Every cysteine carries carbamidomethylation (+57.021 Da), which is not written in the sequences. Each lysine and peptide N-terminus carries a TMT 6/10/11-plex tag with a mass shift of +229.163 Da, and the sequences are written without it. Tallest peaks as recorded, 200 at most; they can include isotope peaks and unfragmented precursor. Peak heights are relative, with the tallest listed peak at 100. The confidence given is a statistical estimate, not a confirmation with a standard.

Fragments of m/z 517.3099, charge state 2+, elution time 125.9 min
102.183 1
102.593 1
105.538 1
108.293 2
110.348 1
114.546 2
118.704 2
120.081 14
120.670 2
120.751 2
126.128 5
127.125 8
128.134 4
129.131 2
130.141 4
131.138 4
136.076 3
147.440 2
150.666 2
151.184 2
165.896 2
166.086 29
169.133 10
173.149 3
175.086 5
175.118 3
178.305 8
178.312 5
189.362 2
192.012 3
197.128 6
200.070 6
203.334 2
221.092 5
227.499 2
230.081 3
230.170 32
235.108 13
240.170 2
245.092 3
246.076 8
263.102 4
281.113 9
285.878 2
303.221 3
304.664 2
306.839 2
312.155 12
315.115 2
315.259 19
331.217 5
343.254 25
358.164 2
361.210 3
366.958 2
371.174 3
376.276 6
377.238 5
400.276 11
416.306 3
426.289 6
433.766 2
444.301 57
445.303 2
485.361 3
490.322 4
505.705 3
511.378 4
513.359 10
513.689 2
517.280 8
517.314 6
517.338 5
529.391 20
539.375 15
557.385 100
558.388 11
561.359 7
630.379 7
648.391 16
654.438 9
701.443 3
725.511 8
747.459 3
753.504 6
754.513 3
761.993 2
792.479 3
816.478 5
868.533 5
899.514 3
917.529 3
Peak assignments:
mz,ion
166.086,y1
281.113,y2
343.254,b1
444.301,b2
557.385,b3
654.438,b4
753.504,b5
868.533,b6
263.102,y2-H2O
426.289,b2-H2O
539.375,b3-H2O
315.259,a1
416.306,a2
529.391,a3
725.511,a5
169.133,internal PV-CO
197.128,internal PV
312.155,internal PVD
120.081,immonium F
230.170,intact tag
126.128,reporter
127.125,reporter
128.134,reporter
129.131,reporter
130.141,reporter
131.138,reporter
445.303,b2 M+1
558.388,b3 M+1
754.513,b5 M+1
Leading candidate: ITLPVDF (98%)
Modified residues: only the fixed ones
Formula: C47[13C]4H81N8[15N]O13
Intensity explained: 64%
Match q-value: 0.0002
Cleavage: one end was not made by the enzyme

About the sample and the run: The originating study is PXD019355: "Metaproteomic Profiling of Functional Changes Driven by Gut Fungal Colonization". Sample from Mus musculus. Sample conditions: material: jejunal tissue. Enzyme used for proteolysis: trypsin. The instrument was Orbitrap Fusion Lumos, and the fragmentation method was HCD.